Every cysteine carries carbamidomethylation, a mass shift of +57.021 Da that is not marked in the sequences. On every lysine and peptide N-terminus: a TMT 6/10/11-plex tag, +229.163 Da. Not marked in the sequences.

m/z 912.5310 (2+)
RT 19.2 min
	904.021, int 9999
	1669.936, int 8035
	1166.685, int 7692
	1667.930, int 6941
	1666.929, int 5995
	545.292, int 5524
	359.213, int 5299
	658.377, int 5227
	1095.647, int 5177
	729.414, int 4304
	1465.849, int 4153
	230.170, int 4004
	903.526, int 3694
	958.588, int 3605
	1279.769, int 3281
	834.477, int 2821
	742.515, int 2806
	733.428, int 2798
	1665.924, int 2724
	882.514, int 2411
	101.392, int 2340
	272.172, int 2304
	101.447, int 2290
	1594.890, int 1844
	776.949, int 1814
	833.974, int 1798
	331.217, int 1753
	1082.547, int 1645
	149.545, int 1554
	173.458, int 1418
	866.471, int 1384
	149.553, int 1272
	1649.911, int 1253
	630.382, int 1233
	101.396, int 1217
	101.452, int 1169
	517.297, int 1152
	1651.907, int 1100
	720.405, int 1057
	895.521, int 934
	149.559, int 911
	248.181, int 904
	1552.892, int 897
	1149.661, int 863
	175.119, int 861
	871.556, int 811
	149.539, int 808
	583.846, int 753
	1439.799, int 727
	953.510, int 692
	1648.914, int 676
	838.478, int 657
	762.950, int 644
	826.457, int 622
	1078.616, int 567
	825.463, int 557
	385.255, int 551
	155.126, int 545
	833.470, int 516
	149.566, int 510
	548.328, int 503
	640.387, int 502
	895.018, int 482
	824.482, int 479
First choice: EWIAHSEKLPR
P(correct): 0.99
Molecular formula: C78[13C]8H136N20[15N]2O21
Calculated mass: 1823.0459 Da
Precursor mass error: +0.8 ppm
Bonds covered: 10 of 10
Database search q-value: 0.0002
Protein's organism: Homo sapiens
Residues the ladder does not order: none
Marked peaks: 175.119 y1 | 230.170 intact tag | 272.172 y2 | 331.217 a1 | 359.213 b1 | 385.255 y3 | 517.297 a2 | 545.292 b2 | 548.328 y7(2+) | 583.846 y8(2+) | 630.382 a3 | 640.387 y9(2+) | 658.377 b3 | 720.405 b8(2+) | 729.414 b4 | 733.428 y10(2+) | 742.515 y4 | 776.949 b9(2+) | 838.478 a5 | 866.471 b5 | 871.556 y5 | 903.526 parent-18(2+) | 904.021 parent-17(2+) | 953.510 b6 | 958.588 y6 | 1078.616 y7-17 | 1082.547 b7 | 1095.647 y7 | 1149.661 y8-17 | 1166.685 y8 | 1279.769 y9 | 1439.799 b8 | 1465.849 y10 | 1552.892 b9

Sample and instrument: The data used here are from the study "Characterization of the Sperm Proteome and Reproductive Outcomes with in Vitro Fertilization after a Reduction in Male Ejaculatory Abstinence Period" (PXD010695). Sample organism: Homo sapiens. Sample details: material: sperm from semen; clinical group: normal. Digested with trypsin. Acquisition details: instrument Orbitrap Fusion, fragmentation HCD.